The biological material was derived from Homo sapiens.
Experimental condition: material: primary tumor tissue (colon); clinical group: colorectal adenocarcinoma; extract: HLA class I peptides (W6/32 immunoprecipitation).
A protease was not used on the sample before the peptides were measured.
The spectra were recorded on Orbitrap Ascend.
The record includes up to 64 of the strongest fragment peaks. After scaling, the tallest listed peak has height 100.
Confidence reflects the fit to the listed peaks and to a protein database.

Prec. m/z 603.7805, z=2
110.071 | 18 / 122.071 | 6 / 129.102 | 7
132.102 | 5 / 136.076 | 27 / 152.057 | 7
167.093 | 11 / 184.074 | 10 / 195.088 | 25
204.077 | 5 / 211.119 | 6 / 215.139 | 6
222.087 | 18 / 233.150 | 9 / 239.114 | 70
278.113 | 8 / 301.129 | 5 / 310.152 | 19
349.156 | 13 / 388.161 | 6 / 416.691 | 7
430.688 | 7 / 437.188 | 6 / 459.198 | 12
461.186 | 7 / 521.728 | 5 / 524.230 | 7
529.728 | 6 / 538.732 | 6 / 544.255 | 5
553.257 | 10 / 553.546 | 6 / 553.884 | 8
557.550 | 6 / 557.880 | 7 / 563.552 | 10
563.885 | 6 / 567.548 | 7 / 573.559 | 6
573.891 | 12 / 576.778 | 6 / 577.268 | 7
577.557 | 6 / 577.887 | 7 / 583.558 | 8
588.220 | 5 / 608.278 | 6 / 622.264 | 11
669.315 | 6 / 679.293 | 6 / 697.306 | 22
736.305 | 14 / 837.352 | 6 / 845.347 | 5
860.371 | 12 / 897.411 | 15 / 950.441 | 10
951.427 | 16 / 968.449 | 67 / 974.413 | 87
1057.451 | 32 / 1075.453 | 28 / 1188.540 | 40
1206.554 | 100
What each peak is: 132.102 (y1), 233.150 (y2), 897.411 (y7), 968.449 (y8), 553.257 (y9++), 239.114 (b2), 310.152 (b3), 697.306 (b6), 349.156 (b6++), 860.371 (b7), 430.688 (b7++), 974.413 (b8), 1075.453 (b9), 215.139 (y2-H2O), 950.441 (y8-H2O), 951.427 (y8-NH3), 544.255 (y9-H2O++), 679.293 (b6-H2O), 1057.451 (b9-H2O), 211.119 (a2), 669.315 (a6), 1206.554 (precursor), 278.113 (YN internal), 301.129 (YH internal), 388.161 (SYH internal), 459.198 (HASY internal), 110.071 (imm(H)), 136.076 (imm(Y))
Top candidate: THASYHYNTI (very strong, 99%)
PTMs: none; Theoretical neutral mass: 1205.5465 Da; Precursor error: -0.1 ppm; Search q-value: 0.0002; Protein: Endoribonuclease Dicer (DICER1, Q9UPY3); Protein positions: 1688-1697; Observed mass: 1205.546 Da; Order not fixed by the main ion series: S4-H6